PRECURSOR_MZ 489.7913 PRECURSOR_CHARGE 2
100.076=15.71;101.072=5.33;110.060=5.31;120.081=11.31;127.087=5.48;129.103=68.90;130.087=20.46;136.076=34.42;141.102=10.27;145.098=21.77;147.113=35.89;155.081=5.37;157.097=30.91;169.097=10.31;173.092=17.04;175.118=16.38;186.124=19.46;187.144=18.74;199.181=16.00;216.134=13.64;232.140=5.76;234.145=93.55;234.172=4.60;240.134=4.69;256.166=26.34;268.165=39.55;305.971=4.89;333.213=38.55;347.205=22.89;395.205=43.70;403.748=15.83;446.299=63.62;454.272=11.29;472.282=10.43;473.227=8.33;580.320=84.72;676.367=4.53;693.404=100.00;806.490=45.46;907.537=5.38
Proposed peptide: ATIIK[Carbamidomethyl]YGR
Probability correct: 90%
PTMs: carbamidomethylation on K5
Molecular formula: C44H75N13O12
Calculated monoisotopic mass: 977.5658 Da
Precursor error: +2.3 ppm
Explained intensity: 46%
Cleavages seen: 7 of 7
Residues whose order the peaks leave open: none
Assigned peaks: y5+ (693.404) | y4+ (580.320) | y6+ (806.490) | y3+ (395.205) | b3-H2O+ (268.165) | immonium Y (136.076) | y5++ (347.205) | a2+ (145.098) | b2+ (173.092) | y1+ (175.118) | y6++ (403.748) | y7++ (454.272) | y2+ (232.140) | y7+ (907.537) | b2-H2O+ (155.081)

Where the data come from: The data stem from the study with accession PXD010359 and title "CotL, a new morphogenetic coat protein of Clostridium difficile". Sample origin: Clostridioides difficile 630. Sample details: strain: 630; material: spores; extract: total spore proteins, urea 8 M. The digest was prepared with trypsin. MS/MS on Q Exactive HF, fragmentation by HCD.